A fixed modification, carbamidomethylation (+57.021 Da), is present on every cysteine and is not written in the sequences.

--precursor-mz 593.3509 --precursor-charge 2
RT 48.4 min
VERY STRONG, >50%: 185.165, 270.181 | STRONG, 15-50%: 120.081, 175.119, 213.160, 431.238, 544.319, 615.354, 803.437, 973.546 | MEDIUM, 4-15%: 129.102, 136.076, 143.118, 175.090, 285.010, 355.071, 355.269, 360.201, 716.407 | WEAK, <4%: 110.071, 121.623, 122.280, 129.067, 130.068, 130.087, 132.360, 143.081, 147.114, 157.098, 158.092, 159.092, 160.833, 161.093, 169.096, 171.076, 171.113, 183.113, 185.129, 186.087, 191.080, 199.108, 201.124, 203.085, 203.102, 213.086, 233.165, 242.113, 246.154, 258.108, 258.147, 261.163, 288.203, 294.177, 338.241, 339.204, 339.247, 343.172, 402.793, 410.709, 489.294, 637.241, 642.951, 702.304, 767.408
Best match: IVGLSTALANAR
Confidence in the match: 99%
Elemental formula: C51H92N16O16; Mass error: -0.4 ppm; Explained intensity: 76%; Protein match: Activating signal cointegrator 1 complex subunit 3 (ASCC3, Q8N3C0)
Fragment assignments: 185.165 a2; 270.181 b3; 213.160 b2; 803.437 y8; 973.546 y10; 175.119 y1; 431.238 y4; 544.319 y5; 615.354 y6; 716.407 y7; 143.118 int(GL-CO); 360.201 y3; 129.102 int(VG-CO); 171.113 int(GL); 186.087 int(AN); 258.147 int(GLS); 185.129 int(AL); 201.124 int(LS); 343.172 y3-NH3; 158.092 y1-NH3; 157.098 int(VG); 246.154 y2; 183.113 int(LS-H2O)

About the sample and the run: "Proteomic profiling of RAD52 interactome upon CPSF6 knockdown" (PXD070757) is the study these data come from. Sample from Homo sapiens. Sample conditions: strain: HEK293T; material: cells; treatment: RAD52-FLAG bait; extract: anti-FLAG immunoprecipitation. Digestion of the proteins employed trypsin. Spectra from Q Exactive, fragmentation method HCD.